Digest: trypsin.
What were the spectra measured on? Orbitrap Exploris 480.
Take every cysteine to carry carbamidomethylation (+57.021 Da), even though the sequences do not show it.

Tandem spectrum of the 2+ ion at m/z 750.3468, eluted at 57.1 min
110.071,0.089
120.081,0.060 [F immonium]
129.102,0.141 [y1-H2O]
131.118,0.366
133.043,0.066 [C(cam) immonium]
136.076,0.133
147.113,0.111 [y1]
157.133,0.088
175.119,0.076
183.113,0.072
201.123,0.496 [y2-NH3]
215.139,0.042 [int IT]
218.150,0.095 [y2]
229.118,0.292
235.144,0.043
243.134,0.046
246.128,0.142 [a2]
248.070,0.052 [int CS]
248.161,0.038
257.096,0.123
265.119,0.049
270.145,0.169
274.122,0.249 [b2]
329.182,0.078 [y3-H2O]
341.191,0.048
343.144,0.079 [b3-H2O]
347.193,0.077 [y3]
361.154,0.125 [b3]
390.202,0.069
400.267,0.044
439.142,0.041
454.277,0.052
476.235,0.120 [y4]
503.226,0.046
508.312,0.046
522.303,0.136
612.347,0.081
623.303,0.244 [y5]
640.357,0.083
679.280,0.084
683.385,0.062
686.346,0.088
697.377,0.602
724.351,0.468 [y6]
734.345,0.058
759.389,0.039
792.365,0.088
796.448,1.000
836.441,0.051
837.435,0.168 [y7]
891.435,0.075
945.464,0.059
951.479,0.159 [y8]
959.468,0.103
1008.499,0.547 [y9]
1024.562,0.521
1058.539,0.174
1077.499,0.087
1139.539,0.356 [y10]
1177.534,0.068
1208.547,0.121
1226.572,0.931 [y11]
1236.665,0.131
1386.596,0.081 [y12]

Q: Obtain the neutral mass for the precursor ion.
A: Taking the proton mass 1.00728 off the m/z and then multiplying by 2 gives 1498.679 Da.

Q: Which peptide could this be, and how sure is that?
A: LCSMGNITFEEAK
P(correct): 99%

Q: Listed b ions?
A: b2 and b3.